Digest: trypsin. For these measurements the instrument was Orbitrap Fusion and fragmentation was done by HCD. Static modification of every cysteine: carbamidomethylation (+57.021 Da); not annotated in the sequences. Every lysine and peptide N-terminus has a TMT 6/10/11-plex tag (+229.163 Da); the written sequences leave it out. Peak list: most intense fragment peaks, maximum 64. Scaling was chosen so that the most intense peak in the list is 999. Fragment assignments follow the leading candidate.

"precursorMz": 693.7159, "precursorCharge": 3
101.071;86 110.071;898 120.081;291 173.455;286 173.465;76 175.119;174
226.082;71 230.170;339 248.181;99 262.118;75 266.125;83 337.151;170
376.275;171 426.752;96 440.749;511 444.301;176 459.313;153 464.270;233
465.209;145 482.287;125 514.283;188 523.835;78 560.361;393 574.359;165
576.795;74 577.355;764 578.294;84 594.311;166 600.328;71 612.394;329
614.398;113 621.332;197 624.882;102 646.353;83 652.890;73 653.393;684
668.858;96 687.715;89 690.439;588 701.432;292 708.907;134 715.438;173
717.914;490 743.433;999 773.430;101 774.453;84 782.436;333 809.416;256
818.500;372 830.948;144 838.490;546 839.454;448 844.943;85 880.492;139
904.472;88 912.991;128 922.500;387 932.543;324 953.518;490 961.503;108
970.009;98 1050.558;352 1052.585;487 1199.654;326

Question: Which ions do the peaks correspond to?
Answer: [(175.119, "y1 +R"), (614.398, "y5"), (701.432, "y6 +S"), (838.490, "y7 +H"), (953.518, "y8 +D"), (1052.585, "y9 +V"), (1199.654, "y10 +F"), (600.328, "y10++"), (668.858, "y11++ +H"), (444.301, "b2 +TL"), (612.394, "b4 +PA"), (743.433, "b5 +M"), (880.492, "b6 +H"), (440.749, "b6++"), (514.283, "b7++ +F"), (621.332, "b9++ +VD"), (809.416, "y14-H2O++"), (844.943, "b13-H2O++"), (715.438, "a5"), (687.715, "precursor-H2O+++"), (101.071, "imm(Q)"), (110.071, "imm(H)"), (120.081, "imm(F)"), (230.170, "tag ion")]

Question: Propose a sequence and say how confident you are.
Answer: TLPAMHFVDHSLQVVR
Est. probability: 0.99

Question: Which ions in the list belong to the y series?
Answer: y1, y5, y6, y7, y8, y9, y10 and y11.

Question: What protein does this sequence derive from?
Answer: Zona pellucida-binding protein 2 (ZPBP2, Q6X784), residues 259 to 274.

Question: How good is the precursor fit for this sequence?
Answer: Computed m/z 693.7172, giving -1.9 ppm error.

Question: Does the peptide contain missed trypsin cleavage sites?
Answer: There are none.